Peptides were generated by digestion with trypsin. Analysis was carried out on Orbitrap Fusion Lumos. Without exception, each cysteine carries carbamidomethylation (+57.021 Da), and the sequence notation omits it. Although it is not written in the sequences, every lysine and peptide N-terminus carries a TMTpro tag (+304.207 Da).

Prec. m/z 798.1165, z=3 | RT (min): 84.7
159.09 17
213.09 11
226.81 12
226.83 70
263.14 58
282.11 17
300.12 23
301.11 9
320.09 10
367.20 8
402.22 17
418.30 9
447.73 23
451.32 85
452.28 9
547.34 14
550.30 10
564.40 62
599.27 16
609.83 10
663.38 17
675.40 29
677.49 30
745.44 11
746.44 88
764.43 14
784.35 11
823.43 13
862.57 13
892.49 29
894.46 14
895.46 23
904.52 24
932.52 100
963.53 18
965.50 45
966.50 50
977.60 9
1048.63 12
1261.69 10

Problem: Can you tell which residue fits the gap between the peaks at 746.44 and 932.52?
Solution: The spacing of 186.08 matches tryptophan (W), whose residue mass is 186.08.

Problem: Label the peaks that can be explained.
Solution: {"451.32": "y1 +K", "564.40": "y2 +I", "677.49": "y3 +L", "862.57": "y5 +GQ", "977.60": "y6 +D", "1048.63": "y7 +A", "418.30": "b1 +L", "547.34": "b2 +E", "675.40": "b3 +Q", "746.44": "b4 +A", "932.52": "b5 +W", "904.52": "a5", "213.09": "internal-PD", "282.11": "internal-PDS-H2O", "300.12": "internal-PDS", "301.11": "internal-DGQ", "599.27": "internal-PDSLAD", "159.09": "W immonium"}

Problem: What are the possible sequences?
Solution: LEQAWPDSLADGQLIK (firm)

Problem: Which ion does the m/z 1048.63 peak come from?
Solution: Identity of m/z 1048.63: y7 - the last 7 residues (ADGQLIK), charge 1+.

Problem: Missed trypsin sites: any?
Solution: None.

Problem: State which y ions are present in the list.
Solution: y1, y2, y3, y5, y6 and y7.